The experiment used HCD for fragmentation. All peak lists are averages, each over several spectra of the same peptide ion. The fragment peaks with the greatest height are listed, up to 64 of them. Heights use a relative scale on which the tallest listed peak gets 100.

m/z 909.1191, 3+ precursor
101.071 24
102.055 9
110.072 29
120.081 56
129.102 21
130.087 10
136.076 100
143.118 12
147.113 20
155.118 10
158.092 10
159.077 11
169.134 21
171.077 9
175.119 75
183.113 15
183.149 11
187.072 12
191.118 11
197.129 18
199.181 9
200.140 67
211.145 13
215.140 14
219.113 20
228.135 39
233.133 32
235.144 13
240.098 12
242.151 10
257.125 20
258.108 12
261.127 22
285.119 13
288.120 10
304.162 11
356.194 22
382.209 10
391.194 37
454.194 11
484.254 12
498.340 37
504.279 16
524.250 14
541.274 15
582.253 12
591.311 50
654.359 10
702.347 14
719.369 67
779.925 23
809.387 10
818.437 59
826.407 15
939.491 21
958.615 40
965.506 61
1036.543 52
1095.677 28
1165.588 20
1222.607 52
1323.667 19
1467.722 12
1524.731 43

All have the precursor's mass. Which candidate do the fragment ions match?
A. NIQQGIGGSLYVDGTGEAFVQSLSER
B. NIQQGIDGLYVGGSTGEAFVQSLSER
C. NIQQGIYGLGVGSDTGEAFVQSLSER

B: NIQQGIDGLYVGGSTGEAFVQSLSER.

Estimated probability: 99%
Peaks accounted for: 175.119 is y1; 304.162 is y2; 391.194 is y3; 504.279 is y4; 591.311 is y5; 719.369 is y6; 818.437 is y7; 965.506 is y8; 1036.543 is y9; 1165.588 is y10; 1222.607 is y11; 1323.667 is y12; 1467.722 is y14; 1524.731 is y15; 228.135 is b2; 356.194 is b3; 484.254 is b4; 541.274 is b5; 654.359 is b6; 826.407 is b8; 939.491 is b9; 158.092 is y1-NH3; 702.347 is y6-NH3; 524.250 is b5-NH3; 809.387 is b8-NH3; 200.140 is a2; 159.077 is int TG; 187.072 is int GE; 191.118 is int AF-CO; 219.113 is int AF; 240.098 is int GEA-H2O; 242.151 is int IQ; 257.125 is int QQ; 258.108 is int GEA; 288.120 is int TGE; 101.071 is imm. Q; 102.055 is imm. E; 120.081 is imm. F; 136.076 is imm. Y